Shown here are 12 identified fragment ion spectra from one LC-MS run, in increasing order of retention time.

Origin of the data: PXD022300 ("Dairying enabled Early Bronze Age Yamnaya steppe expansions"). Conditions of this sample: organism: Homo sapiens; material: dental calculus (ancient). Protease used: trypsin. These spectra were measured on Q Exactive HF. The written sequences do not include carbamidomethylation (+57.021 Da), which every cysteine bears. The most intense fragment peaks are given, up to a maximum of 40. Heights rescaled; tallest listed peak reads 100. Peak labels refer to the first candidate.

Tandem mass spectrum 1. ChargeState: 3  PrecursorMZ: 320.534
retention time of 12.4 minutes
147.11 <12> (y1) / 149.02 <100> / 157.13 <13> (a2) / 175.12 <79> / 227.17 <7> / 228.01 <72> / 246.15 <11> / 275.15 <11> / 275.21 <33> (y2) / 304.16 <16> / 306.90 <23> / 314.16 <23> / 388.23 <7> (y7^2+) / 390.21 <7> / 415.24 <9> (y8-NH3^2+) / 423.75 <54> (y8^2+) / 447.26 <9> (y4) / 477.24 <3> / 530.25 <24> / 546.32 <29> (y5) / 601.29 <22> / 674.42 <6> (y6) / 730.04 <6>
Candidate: LATKVGDKK [secure, 99%]

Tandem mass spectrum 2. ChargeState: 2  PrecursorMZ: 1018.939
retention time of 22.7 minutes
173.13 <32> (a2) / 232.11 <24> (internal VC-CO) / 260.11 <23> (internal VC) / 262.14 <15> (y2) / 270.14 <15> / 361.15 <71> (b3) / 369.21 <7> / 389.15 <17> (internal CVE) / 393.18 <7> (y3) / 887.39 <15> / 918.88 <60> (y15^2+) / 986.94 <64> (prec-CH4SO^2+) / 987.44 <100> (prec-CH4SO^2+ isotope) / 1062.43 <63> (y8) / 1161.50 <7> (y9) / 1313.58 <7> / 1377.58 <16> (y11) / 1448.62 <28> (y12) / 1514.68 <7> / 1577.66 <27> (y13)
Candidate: TVCVEASEVHQM[+15.9949]EQMDK [probable, 95%]

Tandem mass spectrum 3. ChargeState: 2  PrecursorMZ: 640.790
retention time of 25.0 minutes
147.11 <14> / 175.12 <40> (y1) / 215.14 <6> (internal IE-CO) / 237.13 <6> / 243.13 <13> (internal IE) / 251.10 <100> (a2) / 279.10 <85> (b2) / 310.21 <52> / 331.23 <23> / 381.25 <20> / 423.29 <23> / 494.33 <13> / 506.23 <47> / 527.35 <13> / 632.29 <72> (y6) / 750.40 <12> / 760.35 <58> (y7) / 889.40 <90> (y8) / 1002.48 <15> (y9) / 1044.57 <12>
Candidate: DYIEQGEEAAR [secure, 99%]

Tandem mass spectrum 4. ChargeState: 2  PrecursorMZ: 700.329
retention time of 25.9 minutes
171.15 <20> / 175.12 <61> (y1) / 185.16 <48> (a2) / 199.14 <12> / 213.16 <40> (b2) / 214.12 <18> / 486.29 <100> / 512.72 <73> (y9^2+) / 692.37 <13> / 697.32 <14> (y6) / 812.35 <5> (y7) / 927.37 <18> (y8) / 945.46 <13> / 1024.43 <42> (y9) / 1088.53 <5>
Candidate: VLYPDDSSYQGR [secure, 99%]

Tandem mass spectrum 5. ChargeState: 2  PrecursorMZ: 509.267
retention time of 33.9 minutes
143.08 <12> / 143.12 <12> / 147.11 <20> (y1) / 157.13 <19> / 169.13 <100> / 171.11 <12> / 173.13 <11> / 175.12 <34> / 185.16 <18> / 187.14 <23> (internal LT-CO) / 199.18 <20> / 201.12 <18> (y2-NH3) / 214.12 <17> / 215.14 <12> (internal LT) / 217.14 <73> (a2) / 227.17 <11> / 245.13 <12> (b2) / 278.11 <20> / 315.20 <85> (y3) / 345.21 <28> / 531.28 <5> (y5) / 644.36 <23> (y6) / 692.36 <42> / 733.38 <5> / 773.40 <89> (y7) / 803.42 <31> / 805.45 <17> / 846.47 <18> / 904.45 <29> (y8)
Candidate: LMELTDPAK [secure, 99%]

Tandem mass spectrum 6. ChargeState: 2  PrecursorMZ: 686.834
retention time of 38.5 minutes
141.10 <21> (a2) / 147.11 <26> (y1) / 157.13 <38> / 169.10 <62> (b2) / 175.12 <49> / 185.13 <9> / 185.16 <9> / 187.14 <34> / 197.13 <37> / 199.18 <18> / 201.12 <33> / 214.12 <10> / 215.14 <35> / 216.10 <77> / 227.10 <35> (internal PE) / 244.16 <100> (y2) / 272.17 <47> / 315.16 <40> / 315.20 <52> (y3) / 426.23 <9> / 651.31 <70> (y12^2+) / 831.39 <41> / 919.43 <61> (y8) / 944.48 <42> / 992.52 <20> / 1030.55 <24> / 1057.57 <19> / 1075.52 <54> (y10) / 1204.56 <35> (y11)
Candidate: APEGVDVCMVAPK [secure, 99%]

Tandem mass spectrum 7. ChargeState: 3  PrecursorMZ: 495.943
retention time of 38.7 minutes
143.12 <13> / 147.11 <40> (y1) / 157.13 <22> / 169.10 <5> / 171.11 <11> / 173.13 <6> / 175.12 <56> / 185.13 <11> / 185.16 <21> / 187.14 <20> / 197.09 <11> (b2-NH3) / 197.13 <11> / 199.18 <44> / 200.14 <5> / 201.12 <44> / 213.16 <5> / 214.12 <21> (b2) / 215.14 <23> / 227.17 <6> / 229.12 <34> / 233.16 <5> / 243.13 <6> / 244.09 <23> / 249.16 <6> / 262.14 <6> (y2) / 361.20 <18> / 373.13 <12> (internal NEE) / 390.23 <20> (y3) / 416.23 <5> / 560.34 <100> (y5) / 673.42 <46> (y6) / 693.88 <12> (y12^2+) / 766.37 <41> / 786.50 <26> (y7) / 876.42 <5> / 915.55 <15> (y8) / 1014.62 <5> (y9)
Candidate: VNEEVEIIGIKDK [secure, 99%]

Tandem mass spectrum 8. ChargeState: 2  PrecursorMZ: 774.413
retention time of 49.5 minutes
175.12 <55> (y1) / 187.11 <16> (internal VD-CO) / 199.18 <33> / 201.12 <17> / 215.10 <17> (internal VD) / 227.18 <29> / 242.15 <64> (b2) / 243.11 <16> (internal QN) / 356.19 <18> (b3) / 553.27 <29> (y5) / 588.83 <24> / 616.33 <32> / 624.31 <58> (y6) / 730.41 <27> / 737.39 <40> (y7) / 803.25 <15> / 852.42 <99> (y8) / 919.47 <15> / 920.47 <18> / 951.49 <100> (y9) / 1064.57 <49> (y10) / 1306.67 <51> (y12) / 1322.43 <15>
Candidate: LQNQLVDIAGGYTR [secure, 99%]

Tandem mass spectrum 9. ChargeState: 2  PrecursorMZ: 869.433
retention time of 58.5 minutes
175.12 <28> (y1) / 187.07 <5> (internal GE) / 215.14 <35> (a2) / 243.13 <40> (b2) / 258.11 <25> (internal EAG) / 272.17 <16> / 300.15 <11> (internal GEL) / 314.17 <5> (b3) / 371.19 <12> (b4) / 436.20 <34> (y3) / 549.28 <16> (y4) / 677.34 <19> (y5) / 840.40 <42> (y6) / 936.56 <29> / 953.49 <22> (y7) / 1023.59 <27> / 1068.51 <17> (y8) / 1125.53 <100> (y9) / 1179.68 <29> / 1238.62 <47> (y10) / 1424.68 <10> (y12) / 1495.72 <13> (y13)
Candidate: LEAGELGDLYQICTR [probable, 90%]

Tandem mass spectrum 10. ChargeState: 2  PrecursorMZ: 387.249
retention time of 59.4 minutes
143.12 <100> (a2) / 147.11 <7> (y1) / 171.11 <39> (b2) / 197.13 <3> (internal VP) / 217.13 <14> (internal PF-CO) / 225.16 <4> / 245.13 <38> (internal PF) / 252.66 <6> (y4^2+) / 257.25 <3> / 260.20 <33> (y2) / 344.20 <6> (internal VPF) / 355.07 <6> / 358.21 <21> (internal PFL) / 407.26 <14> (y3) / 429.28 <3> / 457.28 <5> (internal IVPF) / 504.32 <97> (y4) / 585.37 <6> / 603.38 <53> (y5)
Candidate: GIVPFLK [secure, 98%]

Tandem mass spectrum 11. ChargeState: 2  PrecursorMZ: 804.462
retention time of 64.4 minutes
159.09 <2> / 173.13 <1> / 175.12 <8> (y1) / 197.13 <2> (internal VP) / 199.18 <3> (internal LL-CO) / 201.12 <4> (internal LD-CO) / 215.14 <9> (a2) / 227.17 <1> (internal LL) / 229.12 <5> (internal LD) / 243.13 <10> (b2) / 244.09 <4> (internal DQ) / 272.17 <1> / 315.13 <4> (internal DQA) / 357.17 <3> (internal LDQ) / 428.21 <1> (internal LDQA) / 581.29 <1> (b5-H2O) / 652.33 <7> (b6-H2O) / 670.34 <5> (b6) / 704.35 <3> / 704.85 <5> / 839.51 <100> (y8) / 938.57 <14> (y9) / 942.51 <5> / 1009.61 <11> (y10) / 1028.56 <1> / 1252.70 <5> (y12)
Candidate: ELLDQAVPGVVQALR [probable, 90%]

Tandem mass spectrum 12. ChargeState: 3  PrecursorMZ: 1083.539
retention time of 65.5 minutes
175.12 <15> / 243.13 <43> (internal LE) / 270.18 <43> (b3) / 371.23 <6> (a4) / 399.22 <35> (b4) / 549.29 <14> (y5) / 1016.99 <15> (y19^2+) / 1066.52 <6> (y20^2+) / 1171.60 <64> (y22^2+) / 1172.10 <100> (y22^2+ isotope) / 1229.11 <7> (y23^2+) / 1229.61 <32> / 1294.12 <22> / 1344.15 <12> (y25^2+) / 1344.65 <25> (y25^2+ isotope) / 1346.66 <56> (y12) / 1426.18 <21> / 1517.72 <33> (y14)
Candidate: GVLEYTEDPIVSTDIVGNPHTSIFDATETK [probable, 90%]